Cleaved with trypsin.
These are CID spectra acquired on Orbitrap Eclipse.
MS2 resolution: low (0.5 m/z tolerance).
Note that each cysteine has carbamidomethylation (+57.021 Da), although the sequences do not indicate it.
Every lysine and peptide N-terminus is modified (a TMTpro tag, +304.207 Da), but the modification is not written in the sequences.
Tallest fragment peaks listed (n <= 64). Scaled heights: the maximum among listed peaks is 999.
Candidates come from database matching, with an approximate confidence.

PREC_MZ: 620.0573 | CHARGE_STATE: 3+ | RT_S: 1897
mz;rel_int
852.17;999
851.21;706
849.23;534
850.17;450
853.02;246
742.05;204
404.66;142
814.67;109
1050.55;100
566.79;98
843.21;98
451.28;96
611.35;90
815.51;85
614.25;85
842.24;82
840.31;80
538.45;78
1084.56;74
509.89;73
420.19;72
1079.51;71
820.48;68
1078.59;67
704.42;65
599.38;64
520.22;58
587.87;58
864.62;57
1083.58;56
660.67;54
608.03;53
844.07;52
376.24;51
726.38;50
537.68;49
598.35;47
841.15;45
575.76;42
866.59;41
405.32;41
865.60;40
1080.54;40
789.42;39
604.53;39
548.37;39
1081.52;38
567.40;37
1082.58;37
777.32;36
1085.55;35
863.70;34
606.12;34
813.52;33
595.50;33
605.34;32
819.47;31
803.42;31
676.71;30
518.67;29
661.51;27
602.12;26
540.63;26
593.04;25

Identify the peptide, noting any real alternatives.
* AKPLNTSSK - 0.98

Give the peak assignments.
376.24	b1+
404.66	b2++
451.28	y1+
538.45	y2+
566.79	b5++
614.25	prec-H2O+++
726.38	y4+
742.05	y8++
840.31	y5+
841.15	y5+ isotope
1050.55	y7+

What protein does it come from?
5'-nucleotidase domain-containing protein 1 (NT5DC1, Q5TFE4), residues 365 to 373.